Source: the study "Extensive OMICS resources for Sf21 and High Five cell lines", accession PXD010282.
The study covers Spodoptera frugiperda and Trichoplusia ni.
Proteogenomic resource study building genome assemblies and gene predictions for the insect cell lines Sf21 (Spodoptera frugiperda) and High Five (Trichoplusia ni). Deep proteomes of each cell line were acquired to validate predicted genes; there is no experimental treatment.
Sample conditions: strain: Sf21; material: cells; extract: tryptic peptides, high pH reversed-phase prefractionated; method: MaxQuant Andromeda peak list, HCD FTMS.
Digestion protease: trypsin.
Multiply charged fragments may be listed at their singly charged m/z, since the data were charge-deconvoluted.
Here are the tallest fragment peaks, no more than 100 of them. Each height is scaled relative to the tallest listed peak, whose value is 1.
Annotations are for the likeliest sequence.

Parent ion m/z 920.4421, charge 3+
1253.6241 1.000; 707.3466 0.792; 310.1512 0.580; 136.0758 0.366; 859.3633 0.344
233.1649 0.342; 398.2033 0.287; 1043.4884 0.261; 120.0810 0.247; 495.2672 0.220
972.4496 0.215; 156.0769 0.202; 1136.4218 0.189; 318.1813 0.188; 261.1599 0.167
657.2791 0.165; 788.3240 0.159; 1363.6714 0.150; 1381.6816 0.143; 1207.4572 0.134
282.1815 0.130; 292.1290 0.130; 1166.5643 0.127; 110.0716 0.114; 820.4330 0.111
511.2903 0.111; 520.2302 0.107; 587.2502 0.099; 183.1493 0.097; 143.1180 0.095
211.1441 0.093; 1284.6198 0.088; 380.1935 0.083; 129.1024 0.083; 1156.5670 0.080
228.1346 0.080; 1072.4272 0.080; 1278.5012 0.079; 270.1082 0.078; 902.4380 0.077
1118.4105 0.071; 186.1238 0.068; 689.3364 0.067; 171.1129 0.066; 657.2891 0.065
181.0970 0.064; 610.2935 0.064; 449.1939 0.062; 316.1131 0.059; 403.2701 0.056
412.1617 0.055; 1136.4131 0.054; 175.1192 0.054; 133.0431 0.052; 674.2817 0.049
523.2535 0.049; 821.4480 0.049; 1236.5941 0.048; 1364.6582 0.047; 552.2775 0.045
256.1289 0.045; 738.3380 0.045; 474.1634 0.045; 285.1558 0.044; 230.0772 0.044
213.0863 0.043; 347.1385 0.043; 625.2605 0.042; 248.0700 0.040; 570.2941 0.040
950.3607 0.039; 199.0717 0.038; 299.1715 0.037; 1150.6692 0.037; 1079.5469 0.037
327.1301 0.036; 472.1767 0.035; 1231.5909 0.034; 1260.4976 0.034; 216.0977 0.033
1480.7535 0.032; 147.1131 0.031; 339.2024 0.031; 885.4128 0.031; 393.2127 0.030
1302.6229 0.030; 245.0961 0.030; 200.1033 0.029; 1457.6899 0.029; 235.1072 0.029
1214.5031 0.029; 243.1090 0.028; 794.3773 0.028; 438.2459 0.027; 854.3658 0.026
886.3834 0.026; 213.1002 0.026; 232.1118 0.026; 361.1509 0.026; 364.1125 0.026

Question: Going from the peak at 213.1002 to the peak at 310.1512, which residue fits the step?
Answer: The peaks are 97.0510 apart, matching proline (P) with residue mass 97.0528.

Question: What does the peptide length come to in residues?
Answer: A total of 25 residues.

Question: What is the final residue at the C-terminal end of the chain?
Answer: The residue is histidine (H).

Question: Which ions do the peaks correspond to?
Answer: {"110.0716": "imm H", "120.0810": "imm F", "133.0431": "imm C(cam)", "136.0758": "imm Y", "156.0769": "y1", "213.1002": "y2", "233.1649": "a2", "261.1599": "b2", "270.1082": "int(PDG)", "285.1558": "int(GIN)", "310.1512": "y3", "318.1813": "b3", "347.1385": "int(SC[+57.0215]V)", "398.2033": "int(PDGK)", "438.2459": "y4", "472.1767": "int(NDNQ)", "495.2672": "y5", "552.2775": "int(PDGKPG)", "610.2935": "y6", "689.3364": "y7-H2O", "707.3466": "y7", "820.4330": "y8", "885.4128": "b8-NH3", "902.4380": "b8", "1166.5643": "y11", "1231.5909": "b11", "1284.6198": "b12-H2O", "1302.6229": "b12", "1457.6899": "y13"}

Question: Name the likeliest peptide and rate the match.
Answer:
- FIGINDNQIDTAYQSC[+57.0215]VLPDGKPGH	0.99

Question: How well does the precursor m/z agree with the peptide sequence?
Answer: Theoretical m/z 920.4413; mass error +0.9 ppm.

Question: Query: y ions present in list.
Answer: y1, y2, y3, y4, y5, y6, y7, y8, y11 and y13.